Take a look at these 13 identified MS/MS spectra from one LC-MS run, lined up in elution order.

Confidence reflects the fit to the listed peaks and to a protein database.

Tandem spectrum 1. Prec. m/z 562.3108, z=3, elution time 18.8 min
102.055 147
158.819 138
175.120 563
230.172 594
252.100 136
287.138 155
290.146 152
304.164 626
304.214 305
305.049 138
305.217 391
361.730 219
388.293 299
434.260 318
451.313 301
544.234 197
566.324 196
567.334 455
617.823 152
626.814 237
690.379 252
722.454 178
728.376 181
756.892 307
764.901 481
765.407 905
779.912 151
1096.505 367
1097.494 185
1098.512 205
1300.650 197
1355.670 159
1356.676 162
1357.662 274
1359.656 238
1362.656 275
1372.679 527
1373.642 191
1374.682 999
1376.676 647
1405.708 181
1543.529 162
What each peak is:
y2(2+) 304.214
y3 722.454
y3(2+) 361.730
b1 434.260
b3 690.379
y8-NH3(2+) 617.823
immonium E 102.055
cleaved tag 305.217
Top hit: (+304.21)-EQQASDDRK(+304.21) - 0.90
Modified residues: a TMTpro tag on the N-terminus and a TMTpro tag on K9; Formula: C57[13C]14H119N17[15N]4O25; Precursor error: +4.1 ppm; Matched intensity: 15%; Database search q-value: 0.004; Order taken from the database: A4-D6, R8-K9

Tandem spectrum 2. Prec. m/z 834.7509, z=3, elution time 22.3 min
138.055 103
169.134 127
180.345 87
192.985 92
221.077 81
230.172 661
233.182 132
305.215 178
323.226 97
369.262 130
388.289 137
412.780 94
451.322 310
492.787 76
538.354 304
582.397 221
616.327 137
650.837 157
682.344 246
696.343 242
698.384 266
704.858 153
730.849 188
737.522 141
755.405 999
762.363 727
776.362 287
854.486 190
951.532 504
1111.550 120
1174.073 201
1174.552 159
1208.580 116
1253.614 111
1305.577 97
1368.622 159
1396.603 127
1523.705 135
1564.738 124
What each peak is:
y1 451.322
y2 538.354
y3 698.384
y4 755.405
y5 854.486
y6 951.532
y7 1111.550
b1 737.522
b1(2+) 369.262
b2(2+) 412.780
b3(2+) 492.787
b5(2+) 616.327
b6(2+) 696.343
b7(2+) 776.362
cleaved tag 305.215
Top hit: (+304.21)-K(+304.21)SC(+57.02)C(+57.02)SC(+57.02)C(+57.02)PVGC(+57.02)SK(+304.21) - 0.99
Modified residues: a TMTpro tag on the N-terminus, a TMTpro tag on K1, carbamidomethylation on C3, carbamidomethylation on C4, carbamidomethylation on C6, carbamidomethylation on C7, carbamidomethylation on C11 and a TMTpro tag on K13; Formula: C82[13C]21H175N23[15N]6O31S5; Precursor error: +6.8 ppm; Matched intensity: 47%; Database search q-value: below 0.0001; Order taken from the database: C4-S5

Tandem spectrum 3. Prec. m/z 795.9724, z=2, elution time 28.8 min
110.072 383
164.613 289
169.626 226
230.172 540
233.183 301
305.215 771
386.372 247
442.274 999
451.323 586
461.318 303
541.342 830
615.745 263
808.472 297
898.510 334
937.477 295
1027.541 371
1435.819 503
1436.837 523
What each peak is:
y1 451.323
y4 808.472
b1 442.274
b2 541.342
b5 898.510
b6 1027.541
immonium H 110.072
cleaved tag 305.215
Top hit: (+304.21)-HVIEDEIK(+304.21) - 0.99
Modified residues: a TMTpro tag on the N-terminus and a TMTpro tag on K8; Formula: C59[13C]14H121N13[15N]4O21; Precursor error: +1.8 ppm; Matched intensity: 57%; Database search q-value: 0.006; Order taken from the database: I3-E4

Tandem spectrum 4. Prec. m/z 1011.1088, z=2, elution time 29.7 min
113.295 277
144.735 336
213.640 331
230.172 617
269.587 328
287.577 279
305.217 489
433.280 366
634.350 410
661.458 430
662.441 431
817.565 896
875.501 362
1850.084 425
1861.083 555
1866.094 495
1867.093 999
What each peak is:
y3 661.458
y4 817.565
b1 433.280
b3 634.350
b5 875.501
cleaved tag 305.217
Top hit: (+304.21)-QSNIQTLDRPIK(+304.21) - 0.90
Modified residues: a TMTpro tag on the N-terminus and a TMTpro tag on K12; Formula: C76[13C]14H155N21[15N]4O26; Precursor error: +5.2 ppm; Matched intensity: 37%; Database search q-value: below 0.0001; Order taken from the database: S2-N3, I4-Q5, T6-D8, P10-K12

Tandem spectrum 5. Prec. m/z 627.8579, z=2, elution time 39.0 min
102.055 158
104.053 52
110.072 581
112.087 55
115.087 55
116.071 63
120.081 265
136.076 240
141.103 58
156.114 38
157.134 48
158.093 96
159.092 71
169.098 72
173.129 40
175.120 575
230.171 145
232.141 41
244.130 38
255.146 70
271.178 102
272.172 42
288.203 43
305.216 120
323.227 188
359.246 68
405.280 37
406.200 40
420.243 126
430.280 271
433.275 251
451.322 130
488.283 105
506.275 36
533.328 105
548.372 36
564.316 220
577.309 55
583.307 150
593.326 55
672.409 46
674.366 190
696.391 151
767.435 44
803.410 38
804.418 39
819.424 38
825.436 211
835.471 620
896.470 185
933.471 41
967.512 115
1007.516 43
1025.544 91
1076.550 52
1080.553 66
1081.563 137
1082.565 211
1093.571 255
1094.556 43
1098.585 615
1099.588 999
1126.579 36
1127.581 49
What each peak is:
y1 175.120
y2 288.203
y3 359.246
y4 430.280
y6 672.409
y7 835.471
b1 420.243
b2 583.307
b3 696.391
b4 825.436
b5 896.470
b6 967.512
y1-NH3 158.093
y2-NH3 271.178
int YLE 406.200
immonium E 102.055
immonium R-NH3 112.087
immonium Y 136.076
cleaved tag 305.216
Top hit: (+304.21)-DYLEAAIR - 0.99
Modified residues: a TMTpro tag on the N-terminus; Formula: C50[13C]7H92N12[15N]2O17; Precursor error: +5.7 ppm; Matched intensity: 36%; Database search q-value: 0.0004; Order taken from the database: none

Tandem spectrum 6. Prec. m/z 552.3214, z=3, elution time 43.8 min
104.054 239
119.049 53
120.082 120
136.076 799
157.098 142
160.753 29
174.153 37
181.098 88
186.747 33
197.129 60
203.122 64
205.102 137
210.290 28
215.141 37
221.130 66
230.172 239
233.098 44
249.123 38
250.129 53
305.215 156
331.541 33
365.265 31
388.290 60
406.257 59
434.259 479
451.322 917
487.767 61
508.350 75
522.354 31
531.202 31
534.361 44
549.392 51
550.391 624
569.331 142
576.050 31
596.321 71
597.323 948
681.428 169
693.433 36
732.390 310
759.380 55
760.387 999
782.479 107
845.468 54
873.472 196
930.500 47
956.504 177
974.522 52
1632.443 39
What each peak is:
y1 451.322
y2 550.391
y3 681.428
y4 782.479
b1 434.259
b2 597.323
b3 760.387
b4 873.472
b5 974.522
b5-H2O 956.504
a2 569.331
a3 732.390
int IT-H2O 197.129
int TM-CO 205.102
int IT 215.141
int TM 233.098
immonium M 104.054
immonium Y 136.076
cleaved tag 305.215
Top hit: (+304.21)-EYYITMVK(+304.21) - 0.99
Modified residues: a TMTpro tag on the N-terminus and a TMTpro tag on K8; Formula: C65[13C]14H125N11[15N]4O20S; Precursor error: +7.6 ppm; Matched intensity: 79%; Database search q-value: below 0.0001; Order taken from the database: none

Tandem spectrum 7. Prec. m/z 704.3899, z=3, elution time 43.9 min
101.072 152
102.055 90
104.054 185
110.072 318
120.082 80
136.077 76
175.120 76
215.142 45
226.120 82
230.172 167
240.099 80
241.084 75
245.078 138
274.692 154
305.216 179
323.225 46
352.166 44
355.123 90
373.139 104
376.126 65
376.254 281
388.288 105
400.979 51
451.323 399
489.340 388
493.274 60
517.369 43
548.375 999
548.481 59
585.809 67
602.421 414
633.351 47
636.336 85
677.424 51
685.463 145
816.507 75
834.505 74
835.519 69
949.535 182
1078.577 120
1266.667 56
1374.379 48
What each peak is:
y1 451.323
y2 548.375
y2(2+) 274.692
b1 376.254
b2 489.340
b3 602.421
b5 834.505
b6 949.535
b7 1078.577
b4-H2O 685.463
b5-H2O 816.507
int DE 245.078
int DEQ-H2O 355.123
int DEQ 373.139
immonium Q 101.072
immonium E 102.055
immonium M 104.054
cleaved tag 305.216
Top hit: (+304.21)-AILTMDEQEDLPK(+304.21) - 0.99
Modified residues: a TMTpro tag on the N-terminus and a TMTpro tag on K13; Formula: C80[13C]14H157N17[15N]4O30S; Precursor error: +0.1 ppm; Matched intensity: 69%; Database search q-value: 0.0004; Order taken from the database: T4-M5, Q8-L11

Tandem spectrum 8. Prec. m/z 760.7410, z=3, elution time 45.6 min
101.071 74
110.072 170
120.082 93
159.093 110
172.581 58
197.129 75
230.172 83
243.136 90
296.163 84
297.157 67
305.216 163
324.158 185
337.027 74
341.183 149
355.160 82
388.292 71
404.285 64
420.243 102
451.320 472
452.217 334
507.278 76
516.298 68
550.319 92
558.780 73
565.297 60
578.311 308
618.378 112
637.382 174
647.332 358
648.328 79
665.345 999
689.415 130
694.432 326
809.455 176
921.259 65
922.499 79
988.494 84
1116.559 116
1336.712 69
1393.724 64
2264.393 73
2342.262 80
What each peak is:
y1 451.320
y3 694.432
y4 809.455
b1 420.243
b2 507.278
b3 578.311
b4 665.345
b7 988.494
b8 1116.559
b4-H2O 647.332
a3 550.319
int LE 243.136
int PPE 324.158
int PEQ 355.160
int PPEQ 452.217
int PPEQL 565.297
immonium Q 101.071
immonium W 159.093
cleaved tag 305.216
Top hit: (+304.21)-DSASPPEQLELDGWK(+304.21) - 0.99
Modified residues: a TMTpro tag on the N-terminus and a TMTpro tag on K15; Formula: C89[13C]14H160N20[15N]4O33; Precursor error: +3.5 ppm; Matched intensity: 67%; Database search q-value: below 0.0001; Order taken from the database: P5-E7, L9-L11, G13-W14

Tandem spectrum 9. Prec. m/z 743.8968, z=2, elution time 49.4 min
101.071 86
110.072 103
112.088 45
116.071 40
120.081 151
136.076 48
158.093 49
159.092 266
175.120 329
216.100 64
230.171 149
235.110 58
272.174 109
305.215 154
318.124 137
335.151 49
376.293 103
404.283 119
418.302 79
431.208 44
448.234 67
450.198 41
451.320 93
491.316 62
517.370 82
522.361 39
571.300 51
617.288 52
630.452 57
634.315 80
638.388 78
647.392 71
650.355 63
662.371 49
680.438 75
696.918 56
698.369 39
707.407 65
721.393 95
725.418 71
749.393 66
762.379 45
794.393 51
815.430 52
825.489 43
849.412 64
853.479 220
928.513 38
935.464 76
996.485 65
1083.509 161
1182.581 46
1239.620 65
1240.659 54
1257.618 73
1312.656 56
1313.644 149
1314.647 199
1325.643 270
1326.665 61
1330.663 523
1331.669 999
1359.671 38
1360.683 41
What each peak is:
y1 175.120
y2 335.151
y3 448.234
y4 634.315
y5 762.379
y6 849.412
y7 996.485
y8 1083.509
b1 404.283
b2 491.316
b3 638.388
b4 725.418
b5 853.479
b8 1312.656
y1-NH3 158.093
y2-NH3 318.124
y3-NH3 431.208
y4-NH3 617.288
b4-H2O 707.407
a1 376.293
int SFSQ 450.198
immonium Q 101.071
immonium R-NH3 112.088
immonium F 120.081
immonium W 159.092
cleaved tag 305.215
Top hit: (+304.21)-VSFSQWLC(+57.02)R - 0.99
Modified residues: a TMTpro tag on the N-terminus and carbamidomethylation on C8; Formula: C61[13C]7H104N16[15N]2O17S; Precursor error: +4.5 ppm; Matched intensity: 38%; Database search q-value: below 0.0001; Order taken from the database: none

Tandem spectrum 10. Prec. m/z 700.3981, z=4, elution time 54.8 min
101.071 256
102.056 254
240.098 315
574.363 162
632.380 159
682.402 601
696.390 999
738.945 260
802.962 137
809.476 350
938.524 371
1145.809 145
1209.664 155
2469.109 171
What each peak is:
y7(2+) 574.363
y9(2+) 682.402
y10(2+) 738.945
b3 696.390
b4 809.476
b5 938.524
immonium Q 101.071
immonium E 102.056
Top hit: (+304.21)-LYDIEQQQITDALENIRK(+304.21) - 0.90
Modified residues: a TMTpro tag on the N-terminus and a TMTpro tag on K18; Formula: C111[13C]14H206N28[15N]4O39; Precursor error: +5.8 ppm; Matched intensity: 75%; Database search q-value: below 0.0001; Order taken from the database: L1-D3, T10-D11, A12-K18

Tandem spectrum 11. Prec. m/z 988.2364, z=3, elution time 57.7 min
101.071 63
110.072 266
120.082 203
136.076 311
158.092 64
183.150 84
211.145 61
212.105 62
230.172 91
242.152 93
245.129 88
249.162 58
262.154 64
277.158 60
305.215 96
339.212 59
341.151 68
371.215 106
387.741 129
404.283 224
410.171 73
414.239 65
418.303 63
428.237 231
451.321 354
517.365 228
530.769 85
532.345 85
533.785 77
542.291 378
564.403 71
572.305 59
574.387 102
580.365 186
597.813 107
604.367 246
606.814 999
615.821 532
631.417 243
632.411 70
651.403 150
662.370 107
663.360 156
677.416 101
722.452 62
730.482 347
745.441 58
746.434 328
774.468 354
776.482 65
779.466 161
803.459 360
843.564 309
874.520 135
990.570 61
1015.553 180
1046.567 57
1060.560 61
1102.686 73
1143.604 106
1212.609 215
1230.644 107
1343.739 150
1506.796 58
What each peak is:
y1 451.321
y2 580.365
y3 651.403
y4 722.452
y5 779.466
y8 1102.686
b1 404.283
b2 517.365
b3 574.387
b4 631.417
b5 746.434
b6 803.459
b8 1015.553
b9 1143.604
b10 1230.644
b11 1343.739
b12 1506.796
y6-H2O 874.520
b10-H2O 1212.609
int IGA 242.152
immonium Q 101.071
immonium Y 136.076
cleaved tag 305.215
Top hit: (+304.21)-VLGGDGPDQSIYIGAIIPLGAAEK(+304.21) - 0.99
Modified residues: a TMTpro tag on the N-terminus and a TMTpro tag on K24; Formula: C122[13C]14H222N28[15N]4O40; Precursor error: +6.8 ppm; Matched intensity: 39%; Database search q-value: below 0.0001; Order taken from the database: P7-D8, I13-I16, I17-L19

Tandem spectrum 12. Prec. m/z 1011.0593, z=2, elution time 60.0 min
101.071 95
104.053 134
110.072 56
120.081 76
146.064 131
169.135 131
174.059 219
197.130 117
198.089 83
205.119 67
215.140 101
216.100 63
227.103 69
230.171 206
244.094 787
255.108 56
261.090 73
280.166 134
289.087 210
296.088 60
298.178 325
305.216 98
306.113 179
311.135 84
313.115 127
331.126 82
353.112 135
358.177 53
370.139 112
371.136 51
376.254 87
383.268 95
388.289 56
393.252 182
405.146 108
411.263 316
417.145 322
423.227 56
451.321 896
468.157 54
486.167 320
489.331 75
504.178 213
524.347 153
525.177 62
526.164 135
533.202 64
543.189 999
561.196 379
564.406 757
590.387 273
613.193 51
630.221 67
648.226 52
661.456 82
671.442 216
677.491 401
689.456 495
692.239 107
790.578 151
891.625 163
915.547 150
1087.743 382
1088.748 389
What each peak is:
y1 451.321
y2 564.406
y3 677.491
y4 790.578
y5 891.625
y7 1087.743
b1 174.059
b2 289.087
b3 417.145
b4 504.178
b5 561.196
b6 692.239
b4-H2O 486.167
b5-H2O 543.189
a1 146.064
a2 261.090
a5 533.202
int PV-CO 169.135
int PV 197.130
int QS-H2O 198.089
int TL 215.140
int QS 216.100
int DQ 244.094
int PVT-H2O 280.166
int PVT 298.178
int DQS-H2O 313.115
int DQS 331.126
int SGME 405.146
int IPVT 411.263
int PVTLI 524.347
immonium Q 101.071
immonium M 104.053
cleaved tag 305.216
y7 iso1 1088.748
Top hit: (+42.01)-MDQSGMEIPVTLIIK(+304.21) - 0.99
Modified residues: acetylation on the N-terminus and a TMTpro tag on K15; Formula: C83[13C]7H154N18[15N]2O27S2; Precursor error: +6.5 ppm; Matched intensity: 73%; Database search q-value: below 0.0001; Order taken from the database: E7-I8, P9-V10

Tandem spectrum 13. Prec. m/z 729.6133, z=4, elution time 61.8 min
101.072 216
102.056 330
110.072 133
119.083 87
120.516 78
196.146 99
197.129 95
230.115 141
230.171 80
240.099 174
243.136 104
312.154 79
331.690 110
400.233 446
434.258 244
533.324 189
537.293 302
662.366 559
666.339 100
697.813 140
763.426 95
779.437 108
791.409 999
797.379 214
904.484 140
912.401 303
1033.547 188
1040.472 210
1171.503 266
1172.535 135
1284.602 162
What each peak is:
y3 400.233
y4 537.293
y5 666.339
y6 797.379
y7 912.401
y8 1040.472
y9 1171.503
y10 1284.602
b1 434.258
b2 533.324
b3 662.366
b4 791.409
b5 904.484
b6 1033.547
y11-H2O(2+) 697.813
int TQ 230.115
int EL 243.136
immonium Q 101.072
immonium E 102.056
immonium H 110.072
Top hit: (+304.21)-EVEELEQLTQQLMQDMEHPQR - 0.99
Modified residues: a TMTpro tag on the N-terminus; Formula: C116[13C]7H200N32[15N]2O43S2; Precursor error: +4.0 ppm; Matched intensity: 83%; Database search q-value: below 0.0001; Order taken from the database: Q7-Q11, P19-R21

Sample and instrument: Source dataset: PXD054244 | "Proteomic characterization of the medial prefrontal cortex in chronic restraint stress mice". Sample: Mus musculus. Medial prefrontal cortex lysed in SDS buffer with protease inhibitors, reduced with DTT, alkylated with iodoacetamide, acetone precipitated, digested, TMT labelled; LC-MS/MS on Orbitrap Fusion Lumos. For digestion, trypsin was used. Acquisition was done on Orbitrap Fusion Lumos.